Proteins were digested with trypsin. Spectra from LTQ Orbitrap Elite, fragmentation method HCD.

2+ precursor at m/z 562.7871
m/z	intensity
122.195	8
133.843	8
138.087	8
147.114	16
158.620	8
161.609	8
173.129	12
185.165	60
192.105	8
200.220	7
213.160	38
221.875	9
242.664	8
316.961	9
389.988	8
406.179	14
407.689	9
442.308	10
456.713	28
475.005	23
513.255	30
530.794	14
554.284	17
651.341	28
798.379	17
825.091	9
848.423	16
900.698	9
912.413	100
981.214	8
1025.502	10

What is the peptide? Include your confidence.
VLNM(+15.99)FEK(+100.02)K (confidence 85%) / VLNM(+15.99)FEKK(+100.02) (confidence 5%)
These differ only in where the modification sits.

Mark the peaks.
mz,ion
147.114,y1
651.341,y4
798.379,y5
912.413,y6
456.713,y6++
1025.502,y7
513.255,y7++
213.160,b2
848.423,y6-CH4SO
185.165,a2
530.794,precursor-CH4SO++
554.284,precursor-NH3++

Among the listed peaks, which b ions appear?
b2.

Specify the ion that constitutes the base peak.
m/z 912.413 corresponds to y6, i.e. the last 6 residues (NMFEKK), charge 1+.